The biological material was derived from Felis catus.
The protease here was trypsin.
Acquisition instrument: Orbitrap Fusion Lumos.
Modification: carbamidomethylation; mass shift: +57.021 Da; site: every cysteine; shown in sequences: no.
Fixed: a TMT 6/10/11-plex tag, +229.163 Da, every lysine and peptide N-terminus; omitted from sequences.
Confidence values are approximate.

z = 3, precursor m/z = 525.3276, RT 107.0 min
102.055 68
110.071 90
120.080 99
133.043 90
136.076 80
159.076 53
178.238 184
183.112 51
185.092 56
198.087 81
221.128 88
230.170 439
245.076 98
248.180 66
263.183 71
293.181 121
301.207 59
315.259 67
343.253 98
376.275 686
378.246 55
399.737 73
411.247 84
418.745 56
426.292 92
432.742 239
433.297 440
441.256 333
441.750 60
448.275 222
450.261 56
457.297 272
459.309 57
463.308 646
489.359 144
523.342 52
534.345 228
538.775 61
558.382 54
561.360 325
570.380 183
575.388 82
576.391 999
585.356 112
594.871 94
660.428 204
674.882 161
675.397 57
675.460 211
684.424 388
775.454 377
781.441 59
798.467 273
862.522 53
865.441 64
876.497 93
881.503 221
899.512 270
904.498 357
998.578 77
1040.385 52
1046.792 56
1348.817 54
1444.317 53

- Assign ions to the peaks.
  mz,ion
376.28,y1 +K
463.31,y2 +S
576.39,y3 +L
675.46,y4 +V
411.25,y9+++
343.25,b1 +L
457.30,b2 +N
570.38,b3 +L
684.42,b4 +N
798.47,b5 +N
899.51,b6 +T
998.58,b7 +V
558.38,y3-H2O
781.44,b5-NH3
881.50,b6-H2O
315.26,a1
230.17,whole tag

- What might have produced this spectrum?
  LNLNNTVLSK - 99%